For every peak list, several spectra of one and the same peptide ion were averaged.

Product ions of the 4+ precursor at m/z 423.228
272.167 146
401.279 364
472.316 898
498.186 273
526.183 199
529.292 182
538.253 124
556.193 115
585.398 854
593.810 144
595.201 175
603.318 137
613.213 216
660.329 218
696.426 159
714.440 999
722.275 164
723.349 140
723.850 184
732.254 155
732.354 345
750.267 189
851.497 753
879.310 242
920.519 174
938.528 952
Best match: LLGSDEHSHELAILR [99%]
Chemical formula: C73H120N22O24; Intensity explained: 75%; Residues the ladder does not order: G3-S4, D5-H7, I13-R15
Ion assignments: y3 (401.279), y4 (472.316), y5 (585.398), y6 (714.440), y7 (851.497), y8 (938.528), y11^2+ (660.329), y13^2+ (732.354), y6-H2O (696.426), y8-H2O (920.519), y9-H2O^2+ (529.292), y10-H2O^2+ (593.810), y13-H2O^2+ (723.349), y13-H2O^2+ isotope (723.850)

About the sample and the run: The sample originates from Zea mays. Peptide fragmentation: CID.